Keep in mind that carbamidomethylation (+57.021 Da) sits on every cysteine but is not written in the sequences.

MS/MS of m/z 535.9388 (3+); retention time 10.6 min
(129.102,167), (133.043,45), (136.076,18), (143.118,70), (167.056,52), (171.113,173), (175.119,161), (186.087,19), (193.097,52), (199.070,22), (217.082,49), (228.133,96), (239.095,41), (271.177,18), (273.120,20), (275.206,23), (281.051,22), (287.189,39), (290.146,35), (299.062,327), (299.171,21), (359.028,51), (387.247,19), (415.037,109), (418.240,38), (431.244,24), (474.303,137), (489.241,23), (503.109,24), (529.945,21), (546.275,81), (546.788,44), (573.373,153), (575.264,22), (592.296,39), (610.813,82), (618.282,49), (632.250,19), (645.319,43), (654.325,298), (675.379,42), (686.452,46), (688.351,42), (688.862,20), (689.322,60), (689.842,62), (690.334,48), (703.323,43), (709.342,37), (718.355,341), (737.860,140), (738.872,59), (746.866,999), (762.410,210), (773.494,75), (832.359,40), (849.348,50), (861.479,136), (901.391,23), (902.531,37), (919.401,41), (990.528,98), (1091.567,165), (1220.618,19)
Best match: IGGASETEVSEKKDR
Est. probability: 0.99
Formula: C65H112N20O27
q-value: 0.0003
Neutral mass: 1604.795 Da
Assignments:
143.118 a2+
171.113 b2+
175.119 y1+
186.087 internal-GGA
199.070 internal-SE-H2O
217.082 internal-SE
228.133 b3+
271.177 a4+
273.120 y2-NH3+
290.146 y2+
299.171 b4+
418.240 y3+
431.244 y7++
610.813 y10++
645.319 y11-H2O++
654.325 y11++
675.379 y5+
689.842 y12++
718.355 y13++
737.860 y14-H2O++
746.866 y14++
762.410 y6+
861.479 y7+
990.528 y8+
1091.567 y9+
1220.618 y10+

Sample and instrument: Protein digestion was performed with trypsin. Acquisition instrument: Q Exactive HF.